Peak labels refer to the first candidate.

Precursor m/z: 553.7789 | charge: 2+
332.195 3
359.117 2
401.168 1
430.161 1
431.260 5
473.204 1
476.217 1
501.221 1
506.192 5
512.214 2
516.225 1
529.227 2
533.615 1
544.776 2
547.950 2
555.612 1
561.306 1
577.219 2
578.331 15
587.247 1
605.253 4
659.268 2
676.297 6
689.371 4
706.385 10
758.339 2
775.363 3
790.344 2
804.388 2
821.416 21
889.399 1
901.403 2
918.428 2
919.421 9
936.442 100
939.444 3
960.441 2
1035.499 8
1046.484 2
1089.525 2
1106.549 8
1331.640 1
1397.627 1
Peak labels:
936.442,y8
821.416,y7
578.331,y5
706.385,y6
919.421,y8-NH3
1106.549,precursor
1035.499,y9
676.297,b6
431.260,y4
506.192,internal-DDQF
689.371,y6-NH3
332.195,y3
775.363,b7
918.428,y8-H2O
529.227,b5
960.441,b9
758.339,b7-NH3
359.117,internal-DDQ
544.776,precursor-H2O++
804.388,y7-NH3
659.268,b6-NH3
401.168,b4
889.399,b8
561.306,y5-NH3
Putative peptide: AVDDQFVNAK
Confidence: 0.99
Modified residues: none
Theoretical neutral mass: 1105.5404 Da
Mass error: +2.6 ppm
Backbone bonds with an ion: 9 of 9
Residues whose order the peaks leave open: none

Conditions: The material is from Escherichia coli. Experimental condition: material: affinity-purified GFP-mCherry reporter protein; extract: trypsin and chymotrypsin digest. The proteins had been digested by trypsin. The instrument in this experiment was timsTOF Pro.